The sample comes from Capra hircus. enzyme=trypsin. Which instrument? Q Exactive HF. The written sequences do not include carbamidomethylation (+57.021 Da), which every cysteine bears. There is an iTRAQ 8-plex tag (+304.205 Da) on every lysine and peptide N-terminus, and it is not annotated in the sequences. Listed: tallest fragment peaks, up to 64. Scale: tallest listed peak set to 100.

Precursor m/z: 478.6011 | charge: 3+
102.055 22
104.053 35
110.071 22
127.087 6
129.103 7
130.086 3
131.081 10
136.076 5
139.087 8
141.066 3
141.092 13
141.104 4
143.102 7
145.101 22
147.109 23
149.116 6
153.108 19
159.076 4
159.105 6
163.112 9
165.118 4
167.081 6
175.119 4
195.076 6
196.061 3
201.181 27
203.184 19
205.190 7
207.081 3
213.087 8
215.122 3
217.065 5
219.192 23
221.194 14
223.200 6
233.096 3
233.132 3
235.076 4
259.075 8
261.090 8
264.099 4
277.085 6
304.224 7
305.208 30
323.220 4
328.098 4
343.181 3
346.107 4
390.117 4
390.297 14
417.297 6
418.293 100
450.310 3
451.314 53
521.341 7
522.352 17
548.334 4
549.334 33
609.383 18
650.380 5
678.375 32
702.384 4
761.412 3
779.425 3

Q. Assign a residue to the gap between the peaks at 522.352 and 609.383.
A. The observed gap, 87.031, agrees with the residue mass of serine (S), 87.032.

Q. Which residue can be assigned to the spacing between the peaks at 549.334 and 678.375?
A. The match is glutamate (E): gap 129.041, residue mass 129.043.

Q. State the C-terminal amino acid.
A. It is lysine (K).

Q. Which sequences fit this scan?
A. IMEM[+15.9949]SAK (99%)

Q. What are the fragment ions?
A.
y1: 451.314
y2: 522.352
y3: 609.383
b1: 418.293
b2: 549.334
b3: 678.375
b4-CH4SO: 761.412
a1: 390.297
a2: 521.341
a3: 650.380
internal SA-CO: 131.081
internal SA-H2O: 141.066
internal SA: 159.076
internal ME-CO: 233.096
internal EM[+15.9949]-H2O: 259.075
internal ME: 261.090
internal EM[+15.9949]: 277.085
immonium E: 102.055
immonium M: 104.053
whole tag: 305.208

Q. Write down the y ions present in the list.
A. y1, y2 and y3.

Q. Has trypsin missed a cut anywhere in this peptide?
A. The peptide contains none.